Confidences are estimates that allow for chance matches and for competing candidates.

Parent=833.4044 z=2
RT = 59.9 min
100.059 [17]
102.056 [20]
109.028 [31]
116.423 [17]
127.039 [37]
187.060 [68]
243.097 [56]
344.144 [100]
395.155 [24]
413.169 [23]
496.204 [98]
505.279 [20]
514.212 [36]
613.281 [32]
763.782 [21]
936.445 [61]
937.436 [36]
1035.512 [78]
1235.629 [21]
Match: [+42.0106]-AETSTVVSNTENLMK [90%]
Monoisotopic mass: 1664.7927 Da | Explained intensity: 56% | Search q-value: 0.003 | Protein match: Glutamine synthetase (AFUA_4G13120, Q4WQK3) | Position in protein: 2-16 | Measured neutral mass: 1664.794 Da | Residues whose order the peaks leave open: A1-E2, T5-V6, S8-E11, N12-K15
Labelled peaks:
505.279: y4
936.445: y8
1035.512: y9
1235.629: y11
243.097: b2
344.144: b3
413.169: b4-H2O
514.212: b5-H2O
613.281: b6-H2O
102.056: immonium E

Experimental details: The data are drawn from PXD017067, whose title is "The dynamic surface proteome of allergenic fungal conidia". Digestion enzyme: trypsin. Data acquired on Q Exactive.